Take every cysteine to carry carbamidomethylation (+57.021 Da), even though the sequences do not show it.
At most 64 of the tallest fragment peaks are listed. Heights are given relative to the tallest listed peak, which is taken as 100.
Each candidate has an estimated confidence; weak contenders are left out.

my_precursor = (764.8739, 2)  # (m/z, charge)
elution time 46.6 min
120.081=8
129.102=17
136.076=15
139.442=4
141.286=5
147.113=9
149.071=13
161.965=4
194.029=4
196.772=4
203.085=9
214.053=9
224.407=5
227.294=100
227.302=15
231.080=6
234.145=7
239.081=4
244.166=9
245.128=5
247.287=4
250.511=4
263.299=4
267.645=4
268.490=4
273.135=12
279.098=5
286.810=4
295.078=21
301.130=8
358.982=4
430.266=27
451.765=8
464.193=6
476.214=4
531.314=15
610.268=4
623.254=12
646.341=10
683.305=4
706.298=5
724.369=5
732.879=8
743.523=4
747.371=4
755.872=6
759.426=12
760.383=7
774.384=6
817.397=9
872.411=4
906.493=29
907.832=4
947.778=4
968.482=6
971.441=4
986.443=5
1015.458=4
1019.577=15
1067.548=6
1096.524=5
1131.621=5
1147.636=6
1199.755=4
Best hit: M(+15.99)M(+15.99)SQLFLDTPVSK
Assignment confidence: 0.99
Modified residues: oxidation on M1 and oxidation on M2 | Chemical formula: C66H109N15O22S2 | Precursor error: +1.3 ppm | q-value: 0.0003 | Protein: Polycystin-2 (PKD2, Q13563) | Precursor neutral mass: 1527.733 Da
Peak identities:
y1 +K	147.11
y2 +S	234.15
y4 +PV	430.27
y5 +T	531.31
y6 +D	646.34
y7 +L	759.43
y8 +F	906.49
y9 +L	1019.58
y10 +Q	1147.64
b2 +M(+15.99)M(+15.99)	295.08
b5 +SQL	623.25
y1-H2O	129.10
b2-CH4SO	231.08
precursor-CH4SO²⁺	732.88
precursor-H2O²⁺	755.87
M(+15.99)SQL internal	476.21
immonium F	120.08

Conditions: Sample species: Homo sapiens. For digestion, trypsin was used. Instrument used: Orbitrap Exploris 480. Fragmentation used: HCD.